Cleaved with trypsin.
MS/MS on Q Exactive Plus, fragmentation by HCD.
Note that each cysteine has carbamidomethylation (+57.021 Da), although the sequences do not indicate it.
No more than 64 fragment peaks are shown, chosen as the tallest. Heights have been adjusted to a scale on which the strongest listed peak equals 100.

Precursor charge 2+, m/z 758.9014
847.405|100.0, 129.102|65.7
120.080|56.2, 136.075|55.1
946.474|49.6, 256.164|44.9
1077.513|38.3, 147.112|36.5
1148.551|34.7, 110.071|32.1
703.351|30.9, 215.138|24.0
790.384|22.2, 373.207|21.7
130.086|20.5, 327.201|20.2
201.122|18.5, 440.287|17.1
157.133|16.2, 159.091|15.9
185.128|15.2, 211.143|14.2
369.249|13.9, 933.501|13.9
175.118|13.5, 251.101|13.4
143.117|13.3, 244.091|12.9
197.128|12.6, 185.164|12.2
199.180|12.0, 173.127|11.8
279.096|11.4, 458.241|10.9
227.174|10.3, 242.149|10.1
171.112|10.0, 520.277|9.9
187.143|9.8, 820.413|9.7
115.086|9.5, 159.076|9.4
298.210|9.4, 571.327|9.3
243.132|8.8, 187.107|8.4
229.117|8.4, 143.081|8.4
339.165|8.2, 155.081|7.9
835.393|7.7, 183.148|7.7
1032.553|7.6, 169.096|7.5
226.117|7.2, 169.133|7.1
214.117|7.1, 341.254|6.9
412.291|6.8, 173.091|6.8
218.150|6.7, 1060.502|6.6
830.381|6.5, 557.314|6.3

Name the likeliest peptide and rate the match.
{"AALLAMVGSPALCSR": "near certain"}

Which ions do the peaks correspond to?
y8 847.405, y9 946.474, b3 256.164, y10 1077.513, y11 1148.551, y6 703.351, y7 790.384, b5 440.287, b4 369.249, y1 175.118, a2 115.086, internal ALL 298.210, b6 571.327, b2 143.081, a4 341.254, a5 412.291, y8-NH3 830.381

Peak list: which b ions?
b2, b3, b4, b5 and b6.